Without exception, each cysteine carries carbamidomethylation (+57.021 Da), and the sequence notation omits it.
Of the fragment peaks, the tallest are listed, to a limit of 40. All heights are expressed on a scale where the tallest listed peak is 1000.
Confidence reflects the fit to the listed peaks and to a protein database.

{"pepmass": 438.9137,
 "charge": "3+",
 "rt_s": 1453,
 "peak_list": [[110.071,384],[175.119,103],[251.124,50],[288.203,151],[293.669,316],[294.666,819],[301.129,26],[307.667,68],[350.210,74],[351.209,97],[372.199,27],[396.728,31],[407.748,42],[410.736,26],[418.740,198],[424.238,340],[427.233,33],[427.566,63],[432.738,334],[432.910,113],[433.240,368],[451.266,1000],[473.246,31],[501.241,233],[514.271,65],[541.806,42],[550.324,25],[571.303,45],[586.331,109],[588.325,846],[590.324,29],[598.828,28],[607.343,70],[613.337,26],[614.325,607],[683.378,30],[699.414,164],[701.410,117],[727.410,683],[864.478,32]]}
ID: TNREIIHYIR (almost certain)
Formula: C58H95N19O16
Theoretical neutral mass: 1313.7204 Da
Precursor mass error: -0.9 ppm
Residues whose order the peaks leave open: none
Annotated peaks: imm. H 110.071, y(1) 175.119, b(4)^2 251.124, y(2) 288.203, y(4)^2 294.666, internal HY 301.129, b(5)^2 307.667, y(5)^2 351.209, b(3) 372.199, y(6)^2 407.748, b(7)^2 432.738, p-H2O^3 432.910, p-NH3^3 433.240, y(3) 451.266, a(4) 473.246, b(4) 501.241, b(8)^2 514.271, y(8)-NH3^2 541.806, y(8)^2 550.324, y(4)-NH3 571.303, a(5) 586.331, y(4) 588.325, y(9)-NH3^2 598.828, y(9)^2 607.343, b(5) 614.325, a(6) 699.414, y(5) 701.410, b(6) 727.410

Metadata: Sample conditions: run type: standard. Which fragmentation method? HCD. No biological sample was used; the peptides were synthesised.